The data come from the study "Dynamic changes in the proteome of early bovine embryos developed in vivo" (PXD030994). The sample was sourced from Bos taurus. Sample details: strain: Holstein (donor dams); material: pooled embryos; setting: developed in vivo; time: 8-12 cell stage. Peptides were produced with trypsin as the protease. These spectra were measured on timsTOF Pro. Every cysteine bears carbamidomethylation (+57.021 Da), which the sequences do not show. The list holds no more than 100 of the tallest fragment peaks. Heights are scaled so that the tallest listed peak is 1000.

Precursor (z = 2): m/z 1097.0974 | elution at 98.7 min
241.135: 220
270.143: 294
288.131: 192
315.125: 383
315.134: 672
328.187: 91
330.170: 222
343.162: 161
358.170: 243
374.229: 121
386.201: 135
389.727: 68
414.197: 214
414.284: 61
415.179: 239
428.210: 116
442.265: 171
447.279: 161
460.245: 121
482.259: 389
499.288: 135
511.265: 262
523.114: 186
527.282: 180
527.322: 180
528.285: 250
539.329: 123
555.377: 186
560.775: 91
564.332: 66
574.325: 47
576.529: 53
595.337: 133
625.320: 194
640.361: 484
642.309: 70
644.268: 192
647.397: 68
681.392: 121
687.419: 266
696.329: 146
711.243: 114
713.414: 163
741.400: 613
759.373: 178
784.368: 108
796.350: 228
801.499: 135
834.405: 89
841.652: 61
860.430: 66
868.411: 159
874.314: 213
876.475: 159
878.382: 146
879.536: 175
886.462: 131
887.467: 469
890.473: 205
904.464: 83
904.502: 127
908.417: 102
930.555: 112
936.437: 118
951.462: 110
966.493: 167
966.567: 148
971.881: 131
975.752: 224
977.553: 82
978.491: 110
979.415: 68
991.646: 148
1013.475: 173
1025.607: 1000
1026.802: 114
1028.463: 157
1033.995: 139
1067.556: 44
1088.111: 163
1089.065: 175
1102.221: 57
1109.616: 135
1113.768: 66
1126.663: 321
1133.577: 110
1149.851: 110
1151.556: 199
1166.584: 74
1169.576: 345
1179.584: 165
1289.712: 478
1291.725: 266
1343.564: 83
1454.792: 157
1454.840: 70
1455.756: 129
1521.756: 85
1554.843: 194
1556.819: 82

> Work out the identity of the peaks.
574.325 -> y4, 687.419 -> y5 +L, 1025.607 -> y8 +PQL, 1126.663 -> y9 +T, 1289.712 -> y10 +Y, 315.134 -> b4, 414.197 -> b5 +V, 527.282 -> b6 +I, 640.361 -> b7 +I, 741.400 -> b8 +T, 904.464 -> b9 +Y, 1067.556 -> b10 +Y, 1109.616 -> y9-17, 886.462 -> b9-18, 386.201 -> a5, 499.288 -> a6, 713.414 -> a8, 876.475 -> a9, 1088.111 -> precursor-18^2, 328.187 -> internal-DVI, 343.162 -> internal-GADV

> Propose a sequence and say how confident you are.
{"AGADVIITYYTPQLLQWLK": "99%"}

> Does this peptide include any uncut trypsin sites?
No.

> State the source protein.
Delta-aminolevulinic acid dehydratase (ALAD, Q58DK5), residues 310 to 328.